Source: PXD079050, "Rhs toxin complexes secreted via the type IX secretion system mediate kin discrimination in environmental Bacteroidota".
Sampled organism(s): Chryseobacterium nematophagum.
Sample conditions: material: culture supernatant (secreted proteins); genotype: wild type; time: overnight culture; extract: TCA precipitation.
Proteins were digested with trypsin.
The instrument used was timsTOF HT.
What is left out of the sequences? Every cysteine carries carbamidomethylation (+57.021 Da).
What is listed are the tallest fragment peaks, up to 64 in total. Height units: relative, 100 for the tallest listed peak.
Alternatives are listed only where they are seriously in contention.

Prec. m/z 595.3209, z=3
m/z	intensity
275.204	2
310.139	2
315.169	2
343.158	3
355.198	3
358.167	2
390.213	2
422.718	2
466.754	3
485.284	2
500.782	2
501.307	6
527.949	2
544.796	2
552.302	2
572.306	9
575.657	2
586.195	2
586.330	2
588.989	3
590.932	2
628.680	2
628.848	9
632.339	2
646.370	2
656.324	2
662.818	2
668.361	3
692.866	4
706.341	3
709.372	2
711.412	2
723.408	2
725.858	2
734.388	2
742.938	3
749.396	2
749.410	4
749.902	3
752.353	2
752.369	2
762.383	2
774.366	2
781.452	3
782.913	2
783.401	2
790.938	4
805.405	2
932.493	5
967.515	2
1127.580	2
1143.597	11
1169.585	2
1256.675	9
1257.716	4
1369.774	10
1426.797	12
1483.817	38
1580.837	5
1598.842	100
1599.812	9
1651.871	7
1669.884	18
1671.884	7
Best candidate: SVNGGLLGSGWRPTNIR [0.90]
Mods: none | Theoretical neutral mass: 1782.9489 Da | Mass error: -4.5 ppm | Intensity explained: 27% | Bonds covered: 5 of 16 | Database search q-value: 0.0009 | Organism: Chryseobacterium nematophagum | Order not shown by the fragments: S1-N3, G8-R17
Labelled peaks:
- y10, 1143.597
- y10++, 572.306
- y11++, 628.848
- y12, 1369.774
- y13, 1426.797
- y14, 1483.817
- y4-H2O, 485.284
- y15-NH3, 1580.837
- b13-H2O++, 632.339
- int(LGSG), 315.169